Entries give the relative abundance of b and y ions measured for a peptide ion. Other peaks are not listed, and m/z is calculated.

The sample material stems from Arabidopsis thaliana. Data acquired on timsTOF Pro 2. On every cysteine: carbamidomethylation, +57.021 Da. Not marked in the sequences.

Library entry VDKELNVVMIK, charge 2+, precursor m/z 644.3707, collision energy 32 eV
```
490.306 660 "y4"
585.324 592 "b5"
703.417 757 "y6"
816.501 680 "y7"
945.544 1000 "y8"
1028.544 243 "b9"
1073.639 689 "y9"
1141.629 87 "b10"
```

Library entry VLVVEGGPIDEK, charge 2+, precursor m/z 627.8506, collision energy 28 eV
```
391.182 591 "y3"
658.341 343 "y6"
715.362 1000 "y7"
844.405 649 "y8"
943.473 891 "y9"
1042.542 767 "y10"
```

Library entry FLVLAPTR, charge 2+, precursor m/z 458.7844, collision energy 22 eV
```
360.228 302 "b3"
373.219 196 "y3"
444.257 470 "y4"
544.349 321 "b5"
557.341 399 "y5"
656.409 1000 "y6"
769.493 455 "y7"
```